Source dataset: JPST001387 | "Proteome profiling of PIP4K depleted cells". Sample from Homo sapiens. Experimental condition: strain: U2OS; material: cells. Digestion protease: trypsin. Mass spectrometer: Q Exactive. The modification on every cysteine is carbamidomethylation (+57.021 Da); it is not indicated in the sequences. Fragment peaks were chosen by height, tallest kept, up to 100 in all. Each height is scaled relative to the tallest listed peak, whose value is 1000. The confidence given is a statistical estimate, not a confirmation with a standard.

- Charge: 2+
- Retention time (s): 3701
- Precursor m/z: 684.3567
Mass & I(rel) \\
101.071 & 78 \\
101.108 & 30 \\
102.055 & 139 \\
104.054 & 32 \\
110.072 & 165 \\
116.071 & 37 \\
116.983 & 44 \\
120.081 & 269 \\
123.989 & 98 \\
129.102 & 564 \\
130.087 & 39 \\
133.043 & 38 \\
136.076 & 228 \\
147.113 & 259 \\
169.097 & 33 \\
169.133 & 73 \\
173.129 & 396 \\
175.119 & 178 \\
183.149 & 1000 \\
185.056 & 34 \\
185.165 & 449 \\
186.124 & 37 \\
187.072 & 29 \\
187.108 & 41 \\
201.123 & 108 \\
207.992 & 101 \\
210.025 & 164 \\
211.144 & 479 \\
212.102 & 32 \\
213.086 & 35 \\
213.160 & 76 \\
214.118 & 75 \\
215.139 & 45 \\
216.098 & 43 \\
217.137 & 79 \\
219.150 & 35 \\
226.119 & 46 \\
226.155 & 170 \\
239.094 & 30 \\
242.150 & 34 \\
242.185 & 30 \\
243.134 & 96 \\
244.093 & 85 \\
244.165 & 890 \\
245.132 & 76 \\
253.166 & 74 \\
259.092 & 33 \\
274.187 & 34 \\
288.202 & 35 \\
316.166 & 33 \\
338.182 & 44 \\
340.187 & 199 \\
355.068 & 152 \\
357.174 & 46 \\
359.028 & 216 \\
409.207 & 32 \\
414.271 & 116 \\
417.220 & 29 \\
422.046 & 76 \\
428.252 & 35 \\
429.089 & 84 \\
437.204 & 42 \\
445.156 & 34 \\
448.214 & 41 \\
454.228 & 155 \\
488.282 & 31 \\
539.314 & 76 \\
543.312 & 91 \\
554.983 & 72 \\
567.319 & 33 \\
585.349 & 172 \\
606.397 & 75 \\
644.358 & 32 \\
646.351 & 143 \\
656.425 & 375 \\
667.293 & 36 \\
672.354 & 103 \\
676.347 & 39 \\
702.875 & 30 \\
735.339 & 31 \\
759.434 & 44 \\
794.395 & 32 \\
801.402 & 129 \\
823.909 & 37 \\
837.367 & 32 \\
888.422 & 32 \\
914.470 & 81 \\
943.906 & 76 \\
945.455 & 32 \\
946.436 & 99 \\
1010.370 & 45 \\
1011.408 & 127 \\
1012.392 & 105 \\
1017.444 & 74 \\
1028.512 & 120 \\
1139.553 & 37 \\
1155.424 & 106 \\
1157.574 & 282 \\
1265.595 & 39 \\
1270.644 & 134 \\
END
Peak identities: y1 +K = 147.113 | y2 +P = 244.165 | y4 +GL = 414.271 | y5 +E = 543.312 | y6 +E = 672.354 | y7 +E = 801.402 | y8 +L = 914.470 | y9 +N = 1028.512 | y10 +E = 1157.574 | y11 +L = 1270.644 | b2 +PL = 211.144 | b3 +E = 340.187 | b4 +N = 454.228 | b5 +L = 567.319 | y1-H2O = 129.102 | y1-NH3 = 130.087 | y2-H2O = 226.155 | y10-H2O = 1139.553 | b4-NH3 = 437.204 | a2 = 183.149 | a5 = 539.314 | int(LEN) = 357.174 | int(EEEG) = 445.156 | K immonium = 101.108 | E immonium = 102.055
Suggested sequence: PLENLEEEGLPK
ID confidence: 99%
Competing matches: none close
Mods: none
Formula: C60H98N14O22
Error: +0.6 ppm
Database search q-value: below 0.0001
Species: Homo sapiens
Observed mass: 1366.699 Da
Residues the ladder does not order: G9-L10